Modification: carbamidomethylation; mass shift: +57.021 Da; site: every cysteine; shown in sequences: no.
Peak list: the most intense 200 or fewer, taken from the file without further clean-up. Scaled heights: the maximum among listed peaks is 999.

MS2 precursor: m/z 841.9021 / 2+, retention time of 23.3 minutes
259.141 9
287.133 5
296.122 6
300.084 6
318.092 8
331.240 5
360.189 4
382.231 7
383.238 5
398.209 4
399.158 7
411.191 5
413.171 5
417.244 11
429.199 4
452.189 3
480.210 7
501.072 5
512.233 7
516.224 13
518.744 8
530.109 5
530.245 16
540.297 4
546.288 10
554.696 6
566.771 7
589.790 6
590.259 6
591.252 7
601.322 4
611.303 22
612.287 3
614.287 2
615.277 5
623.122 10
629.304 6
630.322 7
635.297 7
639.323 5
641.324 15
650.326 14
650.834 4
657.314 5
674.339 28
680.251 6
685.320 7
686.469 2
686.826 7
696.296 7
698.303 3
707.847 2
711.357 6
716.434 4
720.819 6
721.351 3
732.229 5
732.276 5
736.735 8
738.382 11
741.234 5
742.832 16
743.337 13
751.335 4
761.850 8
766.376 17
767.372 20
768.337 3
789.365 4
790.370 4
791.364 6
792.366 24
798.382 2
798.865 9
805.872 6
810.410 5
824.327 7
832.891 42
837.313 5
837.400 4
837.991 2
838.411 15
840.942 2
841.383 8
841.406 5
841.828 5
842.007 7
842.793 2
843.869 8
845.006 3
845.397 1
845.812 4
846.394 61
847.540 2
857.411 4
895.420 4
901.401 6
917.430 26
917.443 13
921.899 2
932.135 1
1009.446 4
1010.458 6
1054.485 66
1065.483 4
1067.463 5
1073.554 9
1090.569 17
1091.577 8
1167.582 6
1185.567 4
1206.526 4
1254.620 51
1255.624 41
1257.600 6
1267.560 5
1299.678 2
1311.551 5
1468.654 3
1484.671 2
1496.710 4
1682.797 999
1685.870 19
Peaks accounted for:
y3 417.244
y4 546.288
y5 674.339
y6 789.365
y7 846.394
y8 917.430
y9 1054.485
y10 1167.582
y11 1254.620
y12^2 685.320
y13 1484.671
y13^2 742.832
y14^2 792.366
b4 429.199
b5 516.224
b6 629.304
b7 766.376
b8 837.400
b10 1009.446
y2-NH3 287.133
y5-NH3 657.314
y9-H2O^2 518.744
b4-H2O 411.191
b6-H2O 611.303
a6 601.322
parent-H2O^2 832.891
parent 1682.797
internal DDS-H2O 300.084
internal DDS 318.092
y13^2 isotope 743.337
y6 isotope 790.370
y11 isotope 1255.624
Rank 1: VVDDSLHAGDQEIER, probability 99%
Modifications: none; Chemical formula: C69H111N21O28; Error: -0.7 ppm; Matched intensity: 73%; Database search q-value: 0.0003; Source protein: Ribonuclease E (rne, A0A0H3CAR6); Protein positions: 529-543; Precursor neutral mass: 1681.790 Da; Order not fixed by the main ion series: I13-R15

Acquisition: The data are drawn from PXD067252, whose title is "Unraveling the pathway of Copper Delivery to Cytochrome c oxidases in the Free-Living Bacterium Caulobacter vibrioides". organism=Caulobacter vibrioides NA1000. Sample conditions: strain: NA1000; material: whole cells. Protease: trypsin. Instrument of acquisition: timsTOF Pro.